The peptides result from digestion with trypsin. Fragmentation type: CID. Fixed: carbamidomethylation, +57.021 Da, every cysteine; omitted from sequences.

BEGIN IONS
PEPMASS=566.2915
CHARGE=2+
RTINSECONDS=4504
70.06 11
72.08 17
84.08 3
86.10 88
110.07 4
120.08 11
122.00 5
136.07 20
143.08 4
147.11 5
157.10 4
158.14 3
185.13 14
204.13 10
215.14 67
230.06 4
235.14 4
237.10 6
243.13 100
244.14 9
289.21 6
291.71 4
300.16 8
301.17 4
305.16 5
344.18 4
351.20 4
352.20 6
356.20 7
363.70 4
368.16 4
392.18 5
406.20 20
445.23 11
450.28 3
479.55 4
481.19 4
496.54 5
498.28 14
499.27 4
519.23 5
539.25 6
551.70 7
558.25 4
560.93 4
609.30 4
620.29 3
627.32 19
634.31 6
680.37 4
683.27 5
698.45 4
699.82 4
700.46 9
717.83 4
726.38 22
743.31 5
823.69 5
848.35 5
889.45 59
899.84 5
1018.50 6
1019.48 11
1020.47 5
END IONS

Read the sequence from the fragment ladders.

Charge 2+ and m/z 566.2915 put the neutral mass of the precursor at 1130.568 Da.

In the y series, reading runs from the C-terminus and begins at water plus a proton (19.018):
y1 147.11: +128.09 = K
y2 204.13: +57.02 = G
y4 498.28: +294.15 = a mass that would fit F + F
y5 627.32: +129.04 = E
y6 726.38: +99.06 = V
y7 889.45: +163.07 = Y
y8 1018.50: +129.05 = E
MH+ minus the last y ion: 113.08 = L/I

b ladder, starting at 1.007 for a proton, read from the N-terminus:
b2 243.13: +242.12 = possibly E + L/I, or K + N
b3 406.20: +163.07 = Y
b5 634.31: +228.11 = possibly D + L/I, or E + V, or M + P

The steps fix LEYVE[294.15 Da]GK, where a mass stands for residues that they leave open. I and L are not distinguished.

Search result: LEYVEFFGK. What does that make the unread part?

Gap 294.15 -> FF (294.137)
Total: 1130.565 Da calculated, 1130.568 Da from the precursor.

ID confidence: 0.99
Assigned peaks:
147.11	y1
204.13	y2
498.28	y4
627.32	y5
726.38	y6
363.70	y6++
889.45	y7
445.23	y7++
1018.50	y8
243.13	b2
406.20	b3
634.31	b5
609.30	y5-H2O
215.14	a2
392.18	internal-EYV
539.25	internal-YVEF
72.08	immonium V
86.10	immonium L/I
136.07	immonium Y